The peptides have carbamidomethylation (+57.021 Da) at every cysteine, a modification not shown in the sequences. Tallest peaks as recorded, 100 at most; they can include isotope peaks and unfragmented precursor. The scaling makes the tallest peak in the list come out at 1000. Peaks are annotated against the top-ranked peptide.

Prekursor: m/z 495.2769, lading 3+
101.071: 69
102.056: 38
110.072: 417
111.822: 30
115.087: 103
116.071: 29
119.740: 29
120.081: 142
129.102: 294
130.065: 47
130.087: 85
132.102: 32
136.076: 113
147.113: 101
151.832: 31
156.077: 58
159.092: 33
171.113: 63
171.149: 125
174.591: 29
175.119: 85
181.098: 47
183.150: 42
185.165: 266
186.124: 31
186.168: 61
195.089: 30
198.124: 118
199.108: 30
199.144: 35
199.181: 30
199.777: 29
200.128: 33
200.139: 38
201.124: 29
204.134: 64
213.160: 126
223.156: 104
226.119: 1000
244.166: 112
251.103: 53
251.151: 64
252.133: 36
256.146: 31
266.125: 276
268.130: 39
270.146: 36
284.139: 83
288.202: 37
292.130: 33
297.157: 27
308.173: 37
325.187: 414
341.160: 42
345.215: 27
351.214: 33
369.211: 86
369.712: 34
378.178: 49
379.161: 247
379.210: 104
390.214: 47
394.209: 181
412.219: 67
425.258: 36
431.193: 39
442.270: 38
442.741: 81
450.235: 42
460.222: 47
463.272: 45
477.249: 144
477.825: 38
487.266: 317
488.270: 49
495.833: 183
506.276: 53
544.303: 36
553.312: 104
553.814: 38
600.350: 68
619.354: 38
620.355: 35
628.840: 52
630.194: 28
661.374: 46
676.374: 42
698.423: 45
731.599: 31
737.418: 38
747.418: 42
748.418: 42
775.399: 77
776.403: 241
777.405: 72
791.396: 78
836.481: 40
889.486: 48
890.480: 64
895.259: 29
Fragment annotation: a2+ (101.07); imm. H (110.07); y1-H2O+ (129.10); y1-NH3+ (130.09); y1+ (147.11); imm. W (159.09); y2-H2O+ (186.12); y2+ (204.13); internal-PTA-H2O (252.13); b3+ (266.13); internal-PTA (270.15); internal-GHI (308.17); internal-PWG (341.16); a4+ (351.21); y6++ (369.21); y6++ 13C (369.71); b4+ (379.21); y3+ (390.21); b9++ (442.74); y4+ (487.27); y4+ 13C (488.27); internal-PTAVH (506.28); y10-H2O++ (544.30); y10++ (553.31); y10++ 13C (553.81); y5+ (600.35); internal-PTAVHI (619.35); y6+ (737.42); b8+ (747.42); y7+ (836.48); y8-NH3+ (890.48)
Candidate: AGHIPTAVHIPWGK
Probability: 99%
Modified residues: none | Intensity explained: 32% | Backbone bonds with an ion: 9 of 13 | Protein: Putative thiosulfate sulfurtransferase SseA (sseA, P9WHF7) | Location: 201-214

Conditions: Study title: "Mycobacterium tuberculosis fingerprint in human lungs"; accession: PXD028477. The study covers Homo sapiens and Mycobacterium tuberculosis H37Rv. Sample conditions: material: exhaled breath condensate; extract: total protein, trypsin digest. Digestion: trypsin. Which instrument? Q Exactive HF-X.